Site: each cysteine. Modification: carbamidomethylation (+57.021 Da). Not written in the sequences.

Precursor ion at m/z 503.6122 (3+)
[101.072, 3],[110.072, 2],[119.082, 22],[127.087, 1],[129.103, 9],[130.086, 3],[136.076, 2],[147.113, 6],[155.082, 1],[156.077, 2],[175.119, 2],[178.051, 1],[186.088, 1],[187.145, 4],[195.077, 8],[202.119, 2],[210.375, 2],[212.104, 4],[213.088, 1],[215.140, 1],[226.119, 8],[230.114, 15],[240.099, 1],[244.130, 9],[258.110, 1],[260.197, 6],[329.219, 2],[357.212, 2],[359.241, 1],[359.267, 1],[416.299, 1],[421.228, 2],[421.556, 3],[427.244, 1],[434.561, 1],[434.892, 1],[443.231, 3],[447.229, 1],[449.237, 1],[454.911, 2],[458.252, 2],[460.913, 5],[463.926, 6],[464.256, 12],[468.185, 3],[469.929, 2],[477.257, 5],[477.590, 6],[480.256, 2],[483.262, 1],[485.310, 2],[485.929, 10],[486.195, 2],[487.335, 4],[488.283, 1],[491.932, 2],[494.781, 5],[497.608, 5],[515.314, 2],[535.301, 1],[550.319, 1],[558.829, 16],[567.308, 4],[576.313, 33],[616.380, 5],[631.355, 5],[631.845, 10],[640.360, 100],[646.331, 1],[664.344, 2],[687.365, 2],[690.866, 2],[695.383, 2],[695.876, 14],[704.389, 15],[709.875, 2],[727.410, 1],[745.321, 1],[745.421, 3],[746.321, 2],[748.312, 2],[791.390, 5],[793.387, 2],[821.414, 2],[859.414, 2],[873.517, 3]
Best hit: TQYSRKEEAIRK 99%
Modifications: none
Elemental formula: C64H109N21O21
Calculated monoisotopic mass: 1507.8107 Da
Backbone bonds with an ion: 10 of 11
Protein match: Desmoplakin (DSP, P15924)
Protein's organism: Homo sapiens
Observed mass: 1507.815 Da
Order not fixed by the main ion series: I10-R11
Peak assignments:
| m/z | ion |
|---|---|
| 640.360 | y10^2 |
| 558.829 | y9^2 |
| 230.114 | b2 |
| 704.389 | y11^2 |
| 695.876 | y11-NH3^2 |
| 631.845 | y10-NH3^2 |
| 129.103 | y1-H2O |
| 147.113 | y1 |
| 631.355 | y10-H2O^2 |
| 616.380 | y5 |
| 497.608 | precursor-H2O^3 |
| 487.335 | y4 |
| 212.104 | b2-H2O |
| 745.421 | y6 |
| 101.072 | immonium Q |
| 873.517 | y7 |
| 130.086 | y1-NH3 |
| 202.119 | a2 |
| 515.314 | y8^2 |
| 469.929 | y11^3 |
| 136.076 | immonium Y |
| 695.383 | y11-H2O^2 |
| 535.301 | int(YSRK) |
| 427.244 | y10^3 |
| 416.299 | y3 |
| 447.229 | b7^2 |
| 550.319 | y9-NH3^2 |
| 213.088 | b2-NH3 |
| 727.410 | y6-H2O |

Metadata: The sample under study is from Homo sapiens. Sample details: material: stimulated saliva; extract: LysC and trypsin digest; method: nano-LC C18 reversed phase, Q Exactive HF, top12 DDA HCD. Proteins were subjected to digestion with trypsin. Which fragmentation method? HCD.